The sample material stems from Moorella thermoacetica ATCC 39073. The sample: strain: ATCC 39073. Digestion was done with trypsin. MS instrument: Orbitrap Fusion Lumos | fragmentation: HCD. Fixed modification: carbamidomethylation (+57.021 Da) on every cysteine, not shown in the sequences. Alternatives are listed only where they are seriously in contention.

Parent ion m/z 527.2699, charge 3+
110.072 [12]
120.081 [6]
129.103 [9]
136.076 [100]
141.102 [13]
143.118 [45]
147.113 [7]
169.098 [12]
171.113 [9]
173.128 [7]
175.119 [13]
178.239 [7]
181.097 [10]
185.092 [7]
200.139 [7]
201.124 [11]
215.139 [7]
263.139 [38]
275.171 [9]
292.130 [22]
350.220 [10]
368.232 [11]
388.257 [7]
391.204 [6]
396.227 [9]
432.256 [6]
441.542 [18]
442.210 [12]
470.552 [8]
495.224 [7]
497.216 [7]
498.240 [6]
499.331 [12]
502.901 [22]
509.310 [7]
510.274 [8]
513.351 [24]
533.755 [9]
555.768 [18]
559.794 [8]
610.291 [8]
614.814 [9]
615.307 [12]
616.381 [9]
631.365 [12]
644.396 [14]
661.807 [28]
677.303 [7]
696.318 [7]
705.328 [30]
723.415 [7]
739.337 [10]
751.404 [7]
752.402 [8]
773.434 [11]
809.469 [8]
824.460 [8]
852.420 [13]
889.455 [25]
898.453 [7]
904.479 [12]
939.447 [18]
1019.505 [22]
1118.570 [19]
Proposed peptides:
1) GIYQVDMEMPIRK [near certain]
Elemental formula: C69H114N18O20S2 | Monoisotopic mass: 1578.7898 Da | Explained intensity: 35% | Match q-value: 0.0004 | Precursor neutral mass: 1578.788 Da | Stretches of unproven order: G1-I2, Y3-Q4, P10-R12
Peak assignments: 129.103 -> y1-H2O, 136.076 -> imm Y, 143.118 -> a2, 147.113 -> y1, 171.113 -> b2, 200.139 -> y3-NH3²⁺, 513.351 -> y4, 559.794 -> y9²⁺, 614.814 -> y10-H2O²⁺, 615.307 -> y10-NH3²⁺, 644.396 -> y5, 773.434 -> y6, 904.479 -> y7, 1019.505 -> y8, 1118.570 -> y9